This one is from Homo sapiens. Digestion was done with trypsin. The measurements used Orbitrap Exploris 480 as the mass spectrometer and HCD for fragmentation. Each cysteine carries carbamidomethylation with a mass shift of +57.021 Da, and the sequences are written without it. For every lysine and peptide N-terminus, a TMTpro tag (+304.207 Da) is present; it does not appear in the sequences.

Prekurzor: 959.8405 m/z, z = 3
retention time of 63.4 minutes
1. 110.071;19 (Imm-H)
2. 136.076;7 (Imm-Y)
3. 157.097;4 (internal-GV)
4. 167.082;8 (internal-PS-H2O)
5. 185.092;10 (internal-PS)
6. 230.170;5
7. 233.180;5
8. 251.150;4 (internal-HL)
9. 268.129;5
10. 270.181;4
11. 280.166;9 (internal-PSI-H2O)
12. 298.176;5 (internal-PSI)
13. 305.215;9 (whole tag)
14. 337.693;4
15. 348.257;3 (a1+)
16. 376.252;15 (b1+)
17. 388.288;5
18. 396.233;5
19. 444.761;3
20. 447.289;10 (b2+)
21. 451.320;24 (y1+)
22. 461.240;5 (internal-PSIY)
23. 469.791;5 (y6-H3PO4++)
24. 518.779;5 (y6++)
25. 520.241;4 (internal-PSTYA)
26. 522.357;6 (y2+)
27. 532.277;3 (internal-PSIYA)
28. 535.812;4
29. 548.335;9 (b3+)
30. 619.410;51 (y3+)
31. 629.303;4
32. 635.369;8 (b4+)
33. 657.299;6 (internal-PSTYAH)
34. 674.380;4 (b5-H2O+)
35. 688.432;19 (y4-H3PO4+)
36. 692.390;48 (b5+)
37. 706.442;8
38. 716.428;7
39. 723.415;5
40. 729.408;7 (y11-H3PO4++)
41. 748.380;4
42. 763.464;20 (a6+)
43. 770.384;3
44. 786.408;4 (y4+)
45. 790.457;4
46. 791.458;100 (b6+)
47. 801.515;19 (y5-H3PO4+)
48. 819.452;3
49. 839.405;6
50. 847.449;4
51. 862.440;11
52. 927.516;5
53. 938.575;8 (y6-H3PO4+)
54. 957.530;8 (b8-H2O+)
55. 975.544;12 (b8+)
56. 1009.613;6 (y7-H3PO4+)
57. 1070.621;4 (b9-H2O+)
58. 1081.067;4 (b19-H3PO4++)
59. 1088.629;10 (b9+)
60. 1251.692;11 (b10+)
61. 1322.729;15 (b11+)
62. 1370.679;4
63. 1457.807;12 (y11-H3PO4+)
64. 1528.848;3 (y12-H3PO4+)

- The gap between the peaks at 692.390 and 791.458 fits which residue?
  The difference is 99.068, which corresponds to valine (V), residue mass 99.068.

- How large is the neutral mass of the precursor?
  M = (m/z − 1.00728) × 3 = 2876.500 Da.

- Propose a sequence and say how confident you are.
  AATSGVPSIYAPSTYAHLS[+79.9663]PAK
Certainty: 99%

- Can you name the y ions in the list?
  y1, y2, y3, y4 and y6.